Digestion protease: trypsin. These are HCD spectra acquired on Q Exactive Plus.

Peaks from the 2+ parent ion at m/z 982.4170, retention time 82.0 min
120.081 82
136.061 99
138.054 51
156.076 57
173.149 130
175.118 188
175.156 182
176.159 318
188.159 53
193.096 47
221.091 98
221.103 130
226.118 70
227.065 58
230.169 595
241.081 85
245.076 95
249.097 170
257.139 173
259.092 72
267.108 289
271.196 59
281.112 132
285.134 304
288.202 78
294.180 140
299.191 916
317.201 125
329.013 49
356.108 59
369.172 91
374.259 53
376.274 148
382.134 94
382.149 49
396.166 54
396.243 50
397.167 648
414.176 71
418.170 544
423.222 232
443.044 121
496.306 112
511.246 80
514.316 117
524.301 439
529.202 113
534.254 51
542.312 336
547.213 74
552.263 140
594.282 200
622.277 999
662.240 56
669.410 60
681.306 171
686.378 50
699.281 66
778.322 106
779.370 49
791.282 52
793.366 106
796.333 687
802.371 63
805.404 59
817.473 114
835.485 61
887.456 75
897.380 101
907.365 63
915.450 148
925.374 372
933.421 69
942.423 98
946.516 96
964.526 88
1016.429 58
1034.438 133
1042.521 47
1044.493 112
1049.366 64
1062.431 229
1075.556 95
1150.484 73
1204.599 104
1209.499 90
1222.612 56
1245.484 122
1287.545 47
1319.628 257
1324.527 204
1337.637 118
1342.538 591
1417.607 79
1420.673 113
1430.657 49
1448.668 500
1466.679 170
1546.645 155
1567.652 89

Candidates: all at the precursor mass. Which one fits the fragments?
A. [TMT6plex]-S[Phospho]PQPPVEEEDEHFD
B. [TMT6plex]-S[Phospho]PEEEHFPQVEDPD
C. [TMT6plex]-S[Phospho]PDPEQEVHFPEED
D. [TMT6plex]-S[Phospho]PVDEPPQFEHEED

Answer: A
b and y ion matches: 15 for A, 2 for B, 2 for C and 2 for D.

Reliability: highly likely, 90%
Annotated peaks:
y2+: 281.112
y3+: 418.170
y4+: 547.213
y5+: 662.240
y6+: 791.282
y8+: 1049.366
y10+: 1245.484
y11+: 1342.538
y13+: 1567.652
b1+: 397.167
b3+: 622.277
b6+: 915.450
b7+: 1044.493
b10+: 1417.607
b11+: 1546.645
y4-H2O+: 529.202
y11-H2O+: 1324.527
b2-H3PO4+: 396.243
b3-H3PO4+: 524.301
b6-H3PO4+: 817.473
b7-H3PO4+: 946.516
b8-H3PO4+: 1075.556
b9-H3PO4+: 1204.599
b10-H3PO4+: 1319.628
b11-H3PO4+: 1448.668
b12-H3PO4++: 793.366
a1+: 369.172
a3+: 594.282
a6+: 887.456
precursor-H3PO4++: 933.421
internal PQ: 226.118
internal ED-H2O: 227.065
internal EE-H2O: 241.081
internal ED: 245.076
internal EH-H2O: 249.097
internal HF-CO: 257.139
internal EE: 259.092
internal EH: 267.108
internal HF: 285.134
internal PPV: 294.180
internal DEH: 382.134
internal EHF-H2O: 396.166
internal EHF: 414.176
internal PPVE: 423.222
internal PPVEE: 552.263
internal PPVEEE: 681.306
internal PVEEED: 699.281
immonium F: 120.081
whole tag: 230.169